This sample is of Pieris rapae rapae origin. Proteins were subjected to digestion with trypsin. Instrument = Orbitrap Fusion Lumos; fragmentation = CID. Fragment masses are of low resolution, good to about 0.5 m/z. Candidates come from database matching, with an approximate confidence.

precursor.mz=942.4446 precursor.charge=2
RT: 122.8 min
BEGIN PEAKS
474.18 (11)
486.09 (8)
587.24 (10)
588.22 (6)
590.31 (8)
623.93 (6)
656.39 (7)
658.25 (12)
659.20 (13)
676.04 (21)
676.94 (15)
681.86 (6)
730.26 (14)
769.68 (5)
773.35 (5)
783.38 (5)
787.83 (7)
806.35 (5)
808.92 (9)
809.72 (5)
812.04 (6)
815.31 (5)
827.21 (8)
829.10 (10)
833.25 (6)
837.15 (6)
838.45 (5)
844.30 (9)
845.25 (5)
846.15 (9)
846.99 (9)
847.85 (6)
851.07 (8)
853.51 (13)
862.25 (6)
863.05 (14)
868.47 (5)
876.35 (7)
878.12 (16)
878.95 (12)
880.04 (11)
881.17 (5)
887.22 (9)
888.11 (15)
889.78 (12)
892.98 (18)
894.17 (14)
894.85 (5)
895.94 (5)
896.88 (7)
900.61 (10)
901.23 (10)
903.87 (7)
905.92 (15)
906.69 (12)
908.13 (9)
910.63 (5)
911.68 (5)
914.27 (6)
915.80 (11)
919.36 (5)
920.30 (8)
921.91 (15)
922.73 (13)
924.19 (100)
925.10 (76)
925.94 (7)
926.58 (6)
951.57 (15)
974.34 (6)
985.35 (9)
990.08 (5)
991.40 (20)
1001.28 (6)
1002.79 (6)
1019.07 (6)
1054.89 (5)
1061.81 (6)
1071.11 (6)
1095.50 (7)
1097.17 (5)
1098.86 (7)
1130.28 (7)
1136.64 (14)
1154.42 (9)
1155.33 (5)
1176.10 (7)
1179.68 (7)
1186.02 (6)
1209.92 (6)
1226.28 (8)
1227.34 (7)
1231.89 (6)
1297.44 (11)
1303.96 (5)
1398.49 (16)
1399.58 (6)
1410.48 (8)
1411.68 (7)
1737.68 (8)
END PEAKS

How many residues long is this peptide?
Length: 16 residues.

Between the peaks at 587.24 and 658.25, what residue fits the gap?
The gap equals 71.01 and corresponds to alanine (A), which has a residue mass of 71.04.

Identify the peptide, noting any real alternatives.
#1 (+42.01)-SDQIDEYFDAALDLVK	99%

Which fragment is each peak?
991.40 y9; 892.98 b7; 1398.49 y12; 878.12 y15^2; 730.26 b6; 658.25 y6; 1297.44 b11; 474.18 y4; 587.24 y5; 844.30 y8; 1154.42 y10; 486.09 b4; 1226.28 b10; 1410.48 b12; 1227.34 b10 13C; 876.35 b7-17; 1399.58 y12 13C; 974.34 y9-17; 845.25 y8 13C

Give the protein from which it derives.
Inositol-1-monophosphatase (PIBRA_LOCUS2508, A0A9P0T257, Pieris brassicae), residues 2 to 17; number of other genes with the same peptide: 1.

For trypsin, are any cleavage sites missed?
Missed cleavages: none.

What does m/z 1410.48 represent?
m/z 1410.48: b12, the first 12 residues (SDQIDEYFDAAL), charge 1+.

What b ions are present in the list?
b4, b6, b7, b10, b11 and b12.